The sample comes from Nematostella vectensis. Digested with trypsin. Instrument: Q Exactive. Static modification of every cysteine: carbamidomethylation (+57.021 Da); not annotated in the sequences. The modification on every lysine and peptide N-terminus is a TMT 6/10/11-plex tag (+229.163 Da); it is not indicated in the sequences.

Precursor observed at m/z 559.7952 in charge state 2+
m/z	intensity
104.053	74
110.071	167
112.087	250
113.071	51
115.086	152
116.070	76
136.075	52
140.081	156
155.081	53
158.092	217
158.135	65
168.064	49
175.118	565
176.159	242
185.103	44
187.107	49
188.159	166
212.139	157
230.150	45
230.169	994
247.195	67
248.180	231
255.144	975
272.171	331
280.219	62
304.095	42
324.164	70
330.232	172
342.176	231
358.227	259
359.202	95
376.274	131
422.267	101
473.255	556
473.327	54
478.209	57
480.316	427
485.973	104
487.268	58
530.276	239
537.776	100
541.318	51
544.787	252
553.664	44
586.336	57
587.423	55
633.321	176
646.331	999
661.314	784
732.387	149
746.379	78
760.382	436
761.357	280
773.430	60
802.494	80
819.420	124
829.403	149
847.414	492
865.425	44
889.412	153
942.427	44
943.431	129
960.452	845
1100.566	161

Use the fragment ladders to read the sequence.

From precursor m/z 559.7952 and charge 2+, the neutral mass comes to 1117.576 Da.

y ions read from the C-terminal end; the starting point is water plus a proton (19.018):
y1 175.118: +156.100 = R
y2 272.171: +97.053 = P
y3 359.202: +87.031 = S
y 646.331: +287.129 = tentatively M + R, or T + W, order unknown
y 761.357: +115.026 = D
Last y ion to MH+: 357.23 = Q with the terminal +229.16

b ladder as read from the N-terminus, with a proton (1.007) as the base:
b1 358.227: +357.220 = Q with the terminal +229.16
b2 473.255: +115.028 = D
b3 530.276: +57.021 = G
b4 661.314: +131.038 = M
b5 760.382: +99.068 = V
b6 847.414: +87.032 = S
Final b -> MH+ less water: 253.16 = tentatively P + R, order unknown

The matching peptide is QDGMVSPR; 1117.575 Da is its calculated mass.

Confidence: confident
Marked peaks: 104.053 -> M immonium | 112.087 -> R-NH3 immonium | 158.092 -> y1-NH3 | 175.118 -> y1 | 187.107 -> int(VS) | 230.169 -> tag ion | 255.144 -> y2-NH3 | 272.171 -> y2 | 304.095 -> int(DGM) | 330.232 -> a1 | 342.176 -> y3-NH3 | 358.227 -> b1 | 359.202 -> y3 | 473.255 -> b2 | 530.276 -> b3 | 633.321 -> a4 | 646.331 -> y6 | 661.314 -> b4 | 732.387 -> a5 | 760.382 -> b5 | 761.357 -> y7 | 819.420 -> a6 | 829.403 -> b6-H2O | 847.414 -> b6